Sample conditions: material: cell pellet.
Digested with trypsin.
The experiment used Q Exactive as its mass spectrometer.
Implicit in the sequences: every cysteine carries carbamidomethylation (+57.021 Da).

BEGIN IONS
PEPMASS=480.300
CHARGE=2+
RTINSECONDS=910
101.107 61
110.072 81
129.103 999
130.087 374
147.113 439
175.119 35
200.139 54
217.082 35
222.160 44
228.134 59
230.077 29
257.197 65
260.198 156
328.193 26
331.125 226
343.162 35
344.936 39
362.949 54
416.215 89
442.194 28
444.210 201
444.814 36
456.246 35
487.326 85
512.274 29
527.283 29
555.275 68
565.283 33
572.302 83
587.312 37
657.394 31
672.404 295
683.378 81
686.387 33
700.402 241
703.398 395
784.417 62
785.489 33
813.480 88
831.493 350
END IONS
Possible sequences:
- KKTDNLLK (confidence 99%)
Formula: C42H78N12O13
Share of listed intensity explained: 83%
Protein: Trigger factor (tig, A0AA87TGH7)
Protein positions: 295-302
Observed mass: 958.585 Da
Peak identities:
- a1, 101.107
- y1-H2O, 129.103
- y1-NH3, 130.087
- y1, 147.113
- internal TD, 217.082
- b4-H2O++, 228.134
- internal DN, 230.077
- b2, 257.197
- y2, 260.198
- internal TDN, 331.125
- internal DNL, 343.162
- internal TDNL, 444.210
- b4-NH3, 456.246
- y4, 487.326
- b5, 587.312
- a6, 672.404
- b6-NH3, 683.378
- b6, 700.402
- y6, 703.398
- a7, 785.489
- b7, 813.480
- y7, 831.493